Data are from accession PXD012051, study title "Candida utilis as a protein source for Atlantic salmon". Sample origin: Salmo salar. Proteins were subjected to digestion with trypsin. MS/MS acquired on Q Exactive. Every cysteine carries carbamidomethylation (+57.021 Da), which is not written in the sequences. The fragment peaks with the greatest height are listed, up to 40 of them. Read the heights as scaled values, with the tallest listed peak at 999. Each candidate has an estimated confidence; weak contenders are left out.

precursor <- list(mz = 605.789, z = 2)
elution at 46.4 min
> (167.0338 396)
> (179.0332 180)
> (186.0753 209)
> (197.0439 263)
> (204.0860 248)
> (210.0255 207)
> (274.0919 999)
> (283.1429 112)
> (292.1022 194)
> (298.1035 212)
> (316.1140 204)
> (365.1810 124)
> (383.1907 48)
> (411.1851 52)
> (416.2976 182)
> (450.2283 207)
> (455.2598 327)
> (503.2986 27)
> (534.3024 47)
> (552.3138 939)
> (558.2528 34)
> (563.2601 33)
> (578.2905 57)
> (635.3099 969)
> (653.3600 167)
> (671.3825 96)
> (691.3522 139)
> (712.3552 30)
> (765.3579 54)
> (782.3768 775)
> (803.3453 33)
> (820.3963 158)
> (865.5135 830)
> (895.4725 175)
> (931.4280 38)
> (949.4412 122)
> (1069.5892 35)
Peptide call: EGELFGQSTSR
Assignment confidence: 99%
Close rivals: nothing close
Modified residues: none; Formula: C50H79N15O20; Calculated monoisotopic mass: 1209.5626 Da; Matched intensity: 32%; Bonds covered: 6 of 10; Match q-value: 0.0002; Source protein: Complement C4 (LOC106573398, A0ABM3EVL7); Location: 971-981; Neutral mass: 1209.563 Da; Peptide ends: one end was not made by the enzyme; Residues whose order the peaks leave open: E1-E3, S8-T9, S10-R11
Assignments:
- b3-H2O, 298.10
- b3, 316.11
- b4-H2O, 411.19
- y4, 450.23
- b5-H2O, 558.25
- y5, 578.29
- y6, 635.31
- y7-NH3, 765.36
- y7, 782.38
- y8, 895.47
- b9-H2O, 931.43
- b9, 949.44